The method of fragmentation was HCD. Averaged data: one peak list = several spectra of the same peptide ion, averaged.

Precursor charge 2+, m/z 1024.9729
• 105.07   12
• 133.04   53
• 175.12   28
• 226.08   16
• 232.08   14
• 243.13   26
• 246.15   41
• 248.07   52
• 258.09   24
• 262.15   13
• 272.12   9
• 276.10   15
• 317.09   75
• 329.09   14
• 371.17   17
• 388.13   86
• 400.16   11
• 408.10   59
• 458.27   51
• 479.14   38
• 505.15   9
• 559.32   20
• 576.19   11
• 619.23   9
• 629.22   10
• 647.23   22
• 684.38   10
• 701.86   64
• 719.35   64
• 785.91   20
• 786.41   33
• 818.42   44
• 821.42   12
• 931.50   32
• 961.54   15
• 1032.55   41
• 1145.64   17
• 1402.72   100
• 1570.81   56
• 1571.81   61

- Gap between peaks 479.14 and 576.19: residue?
  The spacing comes out at 97.05. That corresponds to proline (P), residue mass 97.05.

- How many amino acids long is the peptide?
  Number of residues: 18.

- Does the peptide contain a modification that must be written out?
  Yes, it has carbamidomethylation on C2, carbamidomethylation on C3, carbamidomethylation on C8 and carbamidomethylation on C13.

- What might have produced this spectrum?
  SC[Carbamidomethyl]C[Carbamidomethyl]APAPC[Carbamidomethyl]LTLVC[Carbamidomethyl]TPVSR - very high

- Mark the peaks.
    175.12 y1
  262.15 y2
  458.27 y4
  559.32 y5
  719.35 y6
  818.42 y7
  931.50 y8
  1032.55 y9
  1145.64 y10
  1402.72 y12
  701.86 y12^2
  1570.81 y14
  785.91 y14^2
  821.42 y15^2
  248.07 b2
  408.10 b3
  479.14 b4
  576.19 b5
  647.23 b6
  629.22 b6-H2O
  619.23 a6
  232.08 internal C[Carbamidomethyl]A
  258.09 internal PC[Carbamidomethyl]
  371.17 internal PC[Carbamidomethyl]L
  400.16 internal C[Carbamidomethyl]APA
  684.38 internal PC[Carbamidomethyl]LTLV
  133.04 imm(C(cam))
  786.41 y14^2 M+1
  1571.81 y14 M+1

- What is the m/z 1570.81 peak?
  That peak, m/z 1570.81, is y14: the last 14 residues (PAPCLTLVCTPVSR), charge 1+.

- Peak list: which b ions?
  b2, b3, b4, b5 and b6.